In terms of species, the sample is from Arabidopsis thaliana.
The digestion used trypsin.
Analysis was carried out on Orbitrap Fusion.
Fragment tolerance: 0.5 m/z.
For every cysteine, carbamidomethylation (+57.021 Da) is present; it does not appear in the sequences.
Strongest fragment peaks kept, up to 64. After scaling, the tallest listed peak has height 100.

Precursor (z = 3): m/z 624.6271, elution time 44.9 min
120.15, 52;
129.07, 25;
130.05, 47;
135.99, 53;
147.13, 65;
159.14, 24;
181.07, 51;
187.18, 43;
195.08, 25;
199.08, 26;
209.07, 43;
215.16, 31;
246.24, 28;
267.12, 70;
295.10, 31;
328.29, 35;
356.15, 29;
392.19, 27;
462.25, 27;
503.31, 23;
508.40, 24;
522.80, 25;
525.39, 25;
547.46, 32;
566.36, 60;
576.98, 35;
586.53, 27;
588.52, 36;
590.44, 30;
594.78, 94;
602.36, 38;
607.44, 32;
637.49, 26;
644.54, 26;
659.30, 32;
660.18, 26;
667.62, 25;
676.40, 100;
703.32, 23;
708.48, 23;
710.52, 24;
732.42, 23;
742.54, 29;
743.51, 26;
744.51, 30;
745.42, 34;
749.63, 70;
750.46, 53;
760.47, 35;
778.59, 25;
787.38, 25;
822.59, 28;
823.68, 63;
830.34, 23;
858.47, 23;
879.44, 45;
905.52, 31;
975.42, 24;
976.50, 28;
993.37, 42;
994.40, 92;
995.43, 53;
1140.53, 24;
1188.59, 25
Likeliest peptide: EPFFYGHDNYDQLVK (99%)
Modified residues: none
Share of listed intensity explained: 43%
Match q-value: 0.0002
Observed mass: 1870.859 Da
Labelled peaks: {"120.15": "imm. F", "129.07": "y1-H2O", "135.99": "imm. Y", "147.13": "y1", "199.08": "a2", "209.07": "b2-H2O", "246.24": "y2", "356.15": "b3-H2O", "503.31": "b4-H2O", "566.36": "y9++", "594.78": "y10++", "602.36": "y5", "676.40": "y11++", "823.68": "y13++", "879.44": "y7", "975.42": "b8-H2O", "976.50": "y8-H2O", "993.37": "b8", "994.40": "y8", "995.43": "y8 13C", "1188.59": "y10"}